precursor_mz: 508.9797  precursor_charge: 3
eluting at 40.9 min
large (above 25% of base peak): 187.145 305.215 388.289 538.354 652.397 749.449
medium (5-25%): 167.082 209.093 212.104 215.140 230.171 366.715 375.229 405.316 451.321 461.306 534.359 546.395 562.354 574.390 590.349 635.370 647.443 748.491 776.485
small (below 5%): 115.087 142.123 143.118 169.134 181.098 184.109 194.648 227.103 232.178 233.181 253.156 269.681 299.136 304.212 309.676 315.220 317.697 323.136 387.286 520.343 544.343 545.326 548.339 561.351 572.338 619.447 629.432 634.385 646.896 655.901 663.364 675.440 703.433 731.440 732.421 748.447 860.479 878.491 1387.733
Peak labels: 184.109 (int(PN-CO)) | 187.145 (a2) | 209.093 (int(EP-H2O)) | 212.104 (int(PN)) | 215.140 (b2) | 227.103 (int(EP)) | 269.681 (y2^2) | 299.136 (int(PNS)) | 305.215 (tag ion) | 315.220 (b3-H2O^2) | 317.697 (y3-H2O^2) | 366.715 (y4-NH3^2) | 375.229 (y4^2) | 451.321 (y1) | 520.343 (y2-H2O) | 534.359 (int(K[+304.2071]E-CO)) | 538.354 (y2) | 544.343 (int(K[+304.2071]E-H2O)) | 546.395 (int(LK[+304.2071])) | 562.354 (int(K[+304.2071]E)) | 619.447 (a3) | 629.432 (b3-H2O) | 634.385 (y3-H2O) | 635.370 (y3-NH3) | 646.896 (y6-H2O^2) | 647.443 (b3) | 652.397 (y3) | 655.901 (y6^2) | 675.440 (int(LK[+304.2071]E)) | 703.433 (y7-H2O^2) | 731.440 (y4-H2O) | 732.421 (y4-NH3) | 748.491 (a4) | 749.449 (y4) | 776.485 (b4) | 860.479 (y5-H2O) | 878.491 (y5)
Candidate sequences:
1) TLK[+304.2071]EPNSK[+304.2071]: 99%
Monoisotopic mass: 1523.9168 Da
Mass error: +0.3 ppm
Explained intensity: 72%
Source protein: Band 4.1-like protein 1 (Epb41l1, Q9Z2H5)
Protein's organism: Mus musculus
Measured neutral mass: 1523.917 Da
Order not fixed by the main ion series: T1-L2

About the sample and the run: Taxonomy: Mus musculus. Cleavage enzyme: trypsin. The measurements were made on Orbitrap Fusion.